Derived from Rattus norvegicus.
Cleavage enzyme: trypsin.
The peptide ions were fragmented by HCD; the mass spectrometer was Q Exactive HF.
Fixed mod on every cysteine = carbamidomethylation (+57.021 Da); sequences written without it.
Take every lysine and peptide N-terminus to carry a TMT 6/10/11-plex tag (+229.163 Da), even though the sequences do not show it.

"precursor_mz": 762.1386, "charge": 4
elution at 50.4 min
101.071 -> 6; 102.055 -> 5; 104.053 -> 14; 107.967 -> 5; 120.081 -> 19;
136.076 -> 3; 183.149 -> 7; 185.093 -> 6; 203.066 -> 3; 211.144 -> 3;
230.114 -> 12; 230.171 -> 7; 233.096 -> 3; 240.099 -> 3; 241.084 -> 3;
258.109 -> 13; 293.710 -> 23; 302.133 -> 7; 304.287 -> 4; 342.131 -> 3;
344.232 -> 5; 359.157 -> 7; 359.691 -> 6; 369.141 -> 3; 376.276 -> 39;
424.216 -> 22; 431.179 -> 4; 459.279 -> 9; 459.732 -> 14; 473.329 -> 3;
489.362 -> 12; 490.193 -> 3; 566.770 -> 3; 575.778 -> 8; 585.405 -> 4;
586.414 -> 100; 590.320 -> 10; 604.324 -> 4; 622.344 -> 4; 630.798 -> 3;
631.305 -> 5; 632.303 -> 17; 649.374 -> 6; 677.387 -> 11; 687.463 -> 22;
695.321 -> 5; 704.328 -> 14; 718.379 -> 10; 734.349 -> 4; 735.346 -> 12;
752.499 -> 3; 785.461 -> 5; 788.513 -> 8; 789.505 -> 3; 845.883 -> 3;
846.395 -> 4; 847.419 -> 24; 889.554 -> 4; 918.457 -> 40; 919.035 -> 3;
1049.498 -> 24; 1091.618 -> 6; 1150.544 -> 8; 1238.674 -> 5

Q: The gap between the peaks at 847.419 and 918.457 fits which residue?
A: The gap comes to 71.038. The residue that fits is alanine (A), residue mass 71.037.

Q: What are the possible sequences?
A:
- TQMQEAMTQEVSDVFSDTTTPIK | 99%

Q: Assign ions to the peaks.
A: 101.071 = Q immonium, 102.055 = E immonium, 104.053 = M immonium, 120.081 = F immonium, 183.149 = internal PI-CO, 203.066 = internal SD, 211.144 = internal PI, 230.114 = internal TQ, 230.171 = tag ion, 233.096 = internal MT, 240.099 = internal QE-H2O, 258.109 = internal QE, 293.710 = y3++, 302.133 = internal VSD, 344.232 = y4++, 359.157 = internal TQE, 376.276 = y1, 431.179 = internal EVSD, 459.279 = b2, 489.362 = y2, 586.414 = y3, 590.320 = b3, 687.463 = y4, 718.379 = b4, 788.513 = y5, 847.419 = b5, 889.554 = y6, 918.457 = b6, 1049.498 = b7, 1091.618 = y8, 1150.544 = b8, 1238.674 = y9

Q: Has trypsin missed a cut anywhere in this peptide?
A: None.

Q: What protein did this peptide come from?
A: Vinculin (Vcl, P85972), residues 585 to 607.

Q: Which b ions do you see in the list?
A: b2, b3, b4, b5, b6, b7 and b8.

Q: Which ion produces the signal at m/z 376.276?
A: The annotation at m/z 376.276 is y1, which stands for the last residue (K), charge 1+.